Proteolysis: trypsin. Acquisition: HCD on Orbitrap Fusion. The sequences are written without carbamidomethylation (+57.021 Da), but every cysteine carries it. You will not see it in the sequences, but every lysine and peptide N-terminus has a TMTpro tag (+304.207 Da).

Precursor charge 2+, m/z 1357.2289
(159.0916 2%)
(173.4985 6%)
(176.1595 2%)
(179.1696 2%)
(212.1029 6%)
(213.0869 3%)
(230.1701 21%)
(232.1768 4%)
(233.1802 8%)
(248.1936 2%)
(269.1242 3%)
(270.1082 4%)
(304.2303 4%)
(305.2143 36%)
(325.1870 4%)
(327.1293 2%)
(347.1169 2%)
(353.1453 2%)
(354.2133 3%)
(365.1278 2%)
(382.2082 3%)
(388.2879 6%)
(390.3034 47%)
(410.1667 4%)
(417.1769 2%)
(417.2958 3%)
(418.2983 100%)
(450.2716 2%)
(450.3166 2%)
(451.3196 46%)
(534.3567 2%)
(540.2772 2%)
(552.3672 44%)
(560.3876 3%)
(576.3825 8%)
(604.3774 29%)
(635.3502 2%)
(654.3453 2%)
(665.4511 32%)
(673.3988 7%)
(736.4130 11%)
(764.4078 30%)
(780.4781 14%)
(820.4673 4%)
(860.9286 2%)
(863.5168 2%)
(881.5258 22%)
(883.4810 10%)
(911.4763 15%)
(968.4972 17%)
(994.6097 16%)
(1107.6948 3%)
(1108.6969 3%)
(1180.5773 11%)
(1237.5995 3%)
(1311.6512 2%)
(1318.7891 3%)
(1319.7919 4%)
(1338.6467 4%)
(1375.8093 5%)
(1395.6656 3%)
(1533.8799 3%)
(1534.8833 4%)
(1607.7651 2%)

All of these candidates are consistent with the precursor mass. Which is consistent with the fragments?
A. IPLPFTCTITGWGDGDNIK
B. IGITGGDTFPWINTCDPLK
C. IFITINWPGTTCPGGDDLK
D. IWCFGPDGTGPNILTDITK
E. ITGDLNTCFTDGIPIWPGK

D: IWCFGPDGTGPNILTDITK.

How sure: 0.99
Annotated peaks: 159.0916 immonium W, 212.1029 PN internal, 213.0869 PD internal, 269.1242 GPN internal, 270.1082 GPD internal, 305.2143 intact tag, 325.1870 PNI internal, 327.1293 GPDG internal, 347.1169 WC internal, 365.1278 CFG internal, 382.2082 GPNI internal, 390.3034 a1, 417.1769 FGPD internal, 418.2983 b1, 451.3196 y1, 534.3567 y2-H2O, 552.3672 y2, 576.3825 a2, 604.3774 b2, 654.3453 PNILTD internal, 665.4511 y3, 736.4130 a3, 764.4078 b3, 780.4781 y4, 863.5168 y5-H2O, 881.5258 y5, 883.4810 a4, 911.4763 b4, 968.4972 b5, 994.6097 y6, 1107.6948 y7, 1108.6969 y7 iso1, 1180.5773 b7, 1237.5995 b8, 1318.7891 y9, 1319.7919 y9 iso1, 1338.6467 b9, 1375.8093 y10, 1395.6656 b10, 1533.8799 y12, 1534.8833 y12 iso1